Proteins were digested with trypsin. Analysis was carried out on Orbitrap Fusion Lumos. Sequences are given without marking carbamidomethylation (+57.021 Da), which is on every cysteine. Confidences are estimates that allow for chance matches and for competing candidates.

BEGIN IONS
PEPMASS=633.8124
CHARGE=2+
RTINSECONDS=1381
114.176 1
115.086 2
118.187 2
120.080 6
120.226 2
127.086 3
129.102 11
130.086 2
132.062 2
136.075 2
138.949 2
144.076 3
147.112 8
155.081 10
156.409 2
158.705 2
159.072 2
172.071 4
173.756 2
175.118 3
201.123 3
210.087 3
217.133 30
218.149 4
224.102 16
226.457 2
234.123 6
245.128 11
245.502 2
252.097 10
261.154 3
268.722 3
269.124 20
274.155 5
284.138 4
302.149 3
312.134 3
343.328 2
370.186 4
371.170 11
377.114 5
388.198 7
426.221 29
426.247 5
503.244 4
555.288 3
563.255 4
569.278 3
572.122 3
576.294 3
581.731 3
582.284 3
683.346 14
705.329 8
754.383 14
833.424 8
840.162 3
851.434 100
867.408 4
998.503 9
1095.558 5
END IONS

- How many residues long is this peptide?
  Its length is 13 residues.

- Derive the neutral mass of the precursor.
  Neutral mass: 1265.610 Da; formula: (m/z − 1.00728) × 2.

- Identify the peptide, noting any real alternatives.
  NGPFPAGAEHAAK
Confidence: 99%

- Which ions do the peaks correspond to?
  y(1): 147.112
y(2): 218.149
y(4): 426.247
y(5): 555.288
y(7): 683.346
y(8): 754.383
y(9): 851.434
y(9)++: 426.221
y(10): 998.503
y(11): 1095.558
b(2): 172.071
b(3): 269.124
y(1)-H2O: 129.102
y(1)-NH3: 130.086
y(2)-NH3: 201.123
y(9)-H2O: 833.424
b(3)-NH3: 252.097
a(2): 144.076
int GP-CO: 127.086
int GP: 155.081
int PF-CO: 217.133
int PF: 245.128
int GPF: 302.149
int PAGAEH: 563.255
immonium F: 120.080

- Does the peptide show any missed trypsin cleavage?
  None present.

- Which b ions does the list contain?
  b2 and b3.

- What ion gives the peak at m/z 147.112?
  m/z 147.112 is due to y(1), that is, the last residue (K), charge 1+.

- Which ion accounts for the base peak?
  m/z: 851.434 | Ion: y(9) | Description: the last 9 residues (PAGAEHAAK), charge 1+